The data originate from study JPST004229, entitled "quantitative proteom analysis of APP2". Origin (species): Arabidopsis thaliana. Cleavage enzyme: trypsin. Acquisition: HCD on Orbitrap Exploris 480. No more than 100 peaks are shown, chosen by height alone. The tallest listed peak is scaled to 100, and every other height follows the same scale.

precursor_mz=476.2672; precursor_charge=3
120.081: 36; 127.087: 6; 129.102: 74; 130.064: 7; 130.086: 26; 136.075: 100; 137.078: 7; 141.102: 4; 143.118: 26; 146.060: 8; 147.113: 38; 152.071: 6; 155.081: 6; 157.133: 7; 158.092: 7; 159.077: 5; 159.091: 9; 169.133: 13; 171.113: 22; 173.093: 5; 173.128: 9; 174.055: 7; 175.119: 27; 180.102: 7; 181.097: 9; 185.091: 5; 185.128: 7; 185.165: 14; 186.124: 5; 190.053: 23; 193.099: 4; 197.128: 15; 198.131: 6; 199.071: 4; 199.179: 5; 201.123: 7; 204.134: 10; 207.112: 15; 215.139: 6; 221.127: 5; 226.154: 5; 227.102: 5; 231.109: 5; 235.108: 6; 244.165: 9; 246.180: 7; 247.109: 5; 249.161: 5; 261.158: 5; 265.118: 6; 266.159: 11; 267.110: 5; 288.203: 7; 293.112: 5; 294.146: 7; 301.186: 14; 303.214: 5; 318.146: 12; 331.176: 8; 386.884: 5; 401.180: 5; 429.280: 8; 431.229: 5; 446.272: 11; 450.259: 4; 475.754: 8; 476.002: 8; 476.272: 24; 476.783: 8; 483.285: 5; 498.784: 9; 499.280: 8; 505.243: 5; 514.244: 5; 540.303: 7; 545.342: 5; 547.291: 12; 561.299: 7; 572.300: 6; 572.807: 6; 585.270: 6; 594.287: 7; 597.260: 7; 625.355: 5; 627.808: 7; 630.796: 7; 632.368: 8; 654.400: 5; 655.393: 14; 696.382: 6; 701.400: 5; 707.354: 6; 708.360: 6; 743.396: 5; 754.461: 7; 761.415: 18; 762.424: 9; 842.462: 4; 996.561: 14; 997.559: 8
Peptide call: IGIM[+15.9949]PGYIHKPGK (99%)
Formula: C66H107N17O16S | Share of listed intensity explained: 39% | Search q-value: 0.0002 | Neutral mass: 1425.780 Da | Residues whose order the peaks leave open: I1-G2, G6-H9
Peaks accounted for:
  129.102 y1-H2O
  130.086 y1-NH3
  136.075 immonium Y
  137.078 immonium Y isotope
  143.118 a2
  147.113 y1
  171.113 b2
  186.124 y2-H2O
  204.134 y2
  301.186 y3
  318.146 int. GIM[+15.9949]
  429.280 y4
  431.229 b4
  450.259 y8++
  498.784 y9++
  540.303 y10-CH4SO++
  572.300 y10++
  572.807 y10++ isotope
  696.382 int. PGYIHK
  996.561 y9
  997.559 y9 isotope